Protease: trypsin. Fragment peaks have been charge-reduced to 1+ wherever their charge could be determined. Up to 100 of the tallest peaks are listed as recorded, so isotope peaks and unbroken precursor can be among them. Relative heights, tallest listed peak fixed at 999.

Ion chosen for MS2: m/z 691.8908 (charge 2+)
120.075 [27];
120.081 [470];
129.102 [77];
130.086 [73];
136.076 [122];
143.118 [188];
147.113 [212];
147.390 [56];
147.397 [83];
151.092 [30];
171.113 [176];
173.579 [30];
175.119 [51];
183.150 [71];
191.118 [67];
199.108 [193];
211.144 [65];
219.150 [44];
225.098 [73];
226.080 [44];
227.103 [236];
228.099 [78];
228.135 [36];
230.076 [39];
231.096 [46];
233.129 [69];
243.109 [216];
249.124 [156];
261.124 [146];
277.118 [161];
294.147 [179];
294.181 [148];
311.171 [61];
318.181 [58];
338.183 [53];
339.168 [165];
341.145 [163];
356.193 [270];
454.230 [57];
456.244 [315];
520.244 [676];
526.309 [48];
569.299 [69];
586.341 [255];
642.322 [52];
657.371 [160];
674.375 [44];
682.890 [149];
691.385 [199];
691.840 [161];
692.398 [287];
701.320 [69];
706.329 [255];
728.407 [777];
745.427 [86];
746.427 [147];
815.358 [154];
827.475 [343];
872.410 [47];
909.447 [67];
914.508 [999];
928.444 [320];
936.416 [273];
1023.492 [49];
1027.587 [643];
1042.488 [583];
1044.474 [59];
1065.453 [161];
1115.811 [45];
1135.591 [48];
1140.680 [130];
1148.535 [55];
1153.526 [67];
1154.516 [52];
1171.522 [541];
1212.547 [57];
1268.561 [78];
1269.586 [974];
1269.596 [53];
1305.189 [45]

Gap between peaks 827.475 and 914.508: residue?
A difference of 87.033 is observed; it matches serine (S), residue mass 87.032.

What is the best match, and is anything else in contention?
QNLLSVAAPVSQR
Confidence: 0.99

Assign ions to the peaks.
175.119,y1
225.098,b2-H2O
226.080,b2-NH3
243.109,b2
338.183,b3-H2O
339.168,b3-NH3
356.193,b3
569.299,y5-NH3
657.371,y6
682.890,parent-H2O 2+
728.407,y7
827.475,y8
914.508,y9
1027.587,y10
1140.680,y11

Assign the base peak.
The identity of the m/z 914.508 peak is y9: the last 9 residues (SVAAPVSQR), charge 1+.

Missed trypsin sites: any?
No, none.

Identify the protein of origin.
Protein 4.1 homolog isoform X1 (LOC113494423, A0A7E5VJS5, Trichoplusia ni), residues 2002 to 2014.

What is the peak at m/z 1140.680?
m/z 1140.680 is identified as y11, representing the last 11 residues (LLSVAAPVSQR), charge 1+.